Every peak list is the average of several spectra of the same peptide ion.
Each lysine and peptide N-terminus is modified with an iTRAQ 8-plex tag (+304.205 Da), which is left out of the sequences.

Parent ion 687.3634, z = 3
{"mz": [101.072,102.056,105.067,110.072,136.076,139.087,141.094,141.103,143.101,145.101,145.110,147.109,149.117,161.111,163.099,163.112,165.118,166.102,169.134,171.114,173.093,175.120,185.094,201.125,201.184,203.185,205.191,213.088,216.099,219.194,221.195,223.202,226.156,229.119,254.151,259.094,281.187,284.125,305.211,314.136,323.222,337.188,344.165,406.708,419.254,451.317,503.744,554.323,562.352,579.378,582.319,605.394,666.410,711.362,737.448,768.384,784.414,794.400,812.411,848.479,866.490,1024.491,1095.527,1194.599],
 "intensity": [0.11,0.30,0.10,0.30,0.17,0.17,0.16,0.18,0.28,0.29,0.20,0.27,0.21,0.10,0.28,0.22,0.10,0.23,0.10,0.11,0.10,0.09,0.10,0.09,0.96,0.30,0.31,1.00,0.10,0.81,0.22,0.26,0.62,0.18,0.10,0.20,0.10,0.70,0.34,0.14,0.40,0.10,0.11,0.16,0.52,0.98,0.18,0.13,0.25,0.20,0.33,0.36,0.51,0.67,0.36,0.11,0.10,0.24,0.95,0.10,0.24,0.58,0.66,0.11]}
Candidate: NYETPDAVEASQK [99%]
Mods: only the fixed ones; Molecular formula: C75[13C]14H142N22[15N]2O31; Share of listed intensity explained: 54%; Cleavages seen: 11 of 12; Protein match: Nus factor SuhB (suhB, P0ADG4); Location: 22-34
Matched peaks: 101.07 is immonium Q | 102.06 is immonium E | 136.08 is immonium Y | 171.11 is internal AV | 185.09 is internal PD-CO | 201.13 is internal VE-CO | 213.09 is internal PD | 216.10 is internal SQ | 229.12 is internal VE | 284.13 is internal PDA | 305.21 is intact tag | 314.14 is internal TPD | 419.25 is b1 | 451.32 is y1 | 554.32 is a2 | 562.35 is y2-NH3 | 579.38 is y2 | 582.32 is b2 | 666.41 is y3 | 711.36 is b3 | 737.45 is y4 | 784.41 is a4 | 794.40 is b4-H2O | 812.41 is b4 | 848.48 is y5-H2O | 866.49 is y5 | 1024.49 is b6 | 1095.53 is b7 | 1194.60 is b8

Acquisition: The sample originates from Escherichia coli. Dissociation method: HCD.